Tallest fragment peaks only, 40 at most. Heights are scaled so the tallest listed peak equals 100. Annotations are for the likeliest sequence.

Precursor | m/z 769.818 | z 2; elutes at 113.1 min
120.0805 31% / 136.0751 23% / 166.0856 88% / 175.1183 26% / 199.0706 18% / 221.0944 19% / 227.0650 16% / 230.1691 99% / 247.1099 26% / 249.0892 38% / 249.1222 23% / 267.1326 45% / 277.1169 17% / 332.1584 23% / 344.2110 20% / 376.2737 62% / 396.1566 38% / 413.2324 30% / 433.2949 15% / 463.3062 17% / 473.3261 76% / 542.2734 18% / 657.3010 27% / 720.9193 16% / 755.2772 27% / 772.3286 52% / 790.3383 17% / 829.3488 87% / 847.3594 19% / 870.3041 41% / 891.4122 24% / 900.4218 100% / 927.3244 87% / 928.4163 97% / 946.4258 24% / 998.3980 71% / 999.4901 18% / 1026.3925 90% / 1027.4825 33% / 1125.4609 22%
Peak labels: imm F 120.0805; y1 166.0856; int M[Oxidation]T-CO 221.0944; intact tag 230.1691; int VM[Oxidation] 247.1099; int M[Oxidation]T 249.0892; y2-H2O 249.1222; y2 267.1326; b1 344.2110; y3-H2O 396.1566; b2-H3PO4 413.2324; b3-H3PO4 542.2734; b4-H3PO4 657.3010; b4 755.2772; b5-H3PO4 772.3286; b6-H3PO4 829.3488; b5 870.3041; b6 927.3244; b7-H3PO4 928.4163; a7 998.3980; b7 1026.3925; b8-H3PO4 1027.4825; b8 1125.4609
Interpretation: [TMT6plex]-NS[Phospho]EDDGVVM[Oxidation]TF - 99%
Backbone bonds with an ion: 8 of 10 | Organism: Homo sapiens | Termini: one end was not made by the enzyme | Residues the ladder does not order: S2-D4

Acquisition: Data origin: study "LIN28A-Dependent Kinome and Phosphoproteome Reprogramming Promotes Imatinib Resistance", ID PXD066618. The analysed material came from Homo sapiens. Recorded for this sample: material: cells; medium: IMDM with GlutaMAX and 10% fetal bovine serum; extract: pSer/pThr phosphopeptides (Ti4+-IMAC). enzyme=trypsin. Measured on Q Exactive Plus (HCD).